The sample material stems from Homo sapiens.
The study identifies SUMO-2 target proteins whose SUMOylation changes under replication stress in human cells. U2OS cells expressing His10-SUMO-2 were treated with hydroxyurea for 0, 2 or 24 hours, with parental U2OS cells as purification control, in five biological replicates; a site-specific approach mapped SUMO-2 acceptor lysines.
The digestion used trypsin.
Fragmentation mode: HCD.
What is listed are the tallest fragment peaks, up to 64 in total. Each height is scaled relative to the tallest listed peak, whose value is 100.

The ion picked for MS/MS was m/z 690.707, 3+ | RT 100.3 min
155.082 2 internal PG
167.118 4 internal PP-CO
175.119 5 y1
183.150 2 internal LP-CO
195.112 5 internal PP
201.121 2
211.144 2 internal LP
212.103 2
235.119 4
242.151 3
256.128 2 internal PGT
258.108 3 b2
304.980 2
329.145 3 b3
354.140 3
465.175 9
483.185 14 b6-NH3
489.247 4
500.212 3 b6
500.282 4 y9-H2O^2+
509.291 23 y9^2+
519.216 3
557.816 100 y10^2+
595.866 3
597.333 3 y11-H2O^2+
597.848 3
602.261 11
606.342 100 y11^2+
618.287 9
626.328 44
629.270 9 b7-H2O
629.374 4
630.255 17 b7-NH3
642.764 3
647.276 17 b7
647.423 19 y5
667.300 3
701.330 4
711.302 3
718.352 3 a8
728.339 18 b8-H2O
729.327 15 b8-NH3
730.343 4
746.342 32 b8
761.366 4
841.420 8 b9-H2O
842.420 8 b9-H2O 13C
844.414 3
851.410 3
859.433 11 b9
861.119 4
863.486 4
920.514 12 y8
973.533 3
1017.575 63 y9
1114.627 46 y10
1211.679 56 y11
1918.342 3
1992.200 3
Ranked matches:
* QEAGGGFVLPPPGTDLVFLR	0.99
Calculated mass: 2069.0946 Da
Intensity explained: 80%
From protein: Methyl-CpG-binding domain protein 1 (MBD1, Q9UIS9)
Protein positions: 441-460
Taxon: Homo sapiens
Order not shown by the fragments: Q1-E2, G13-D15, L16-L19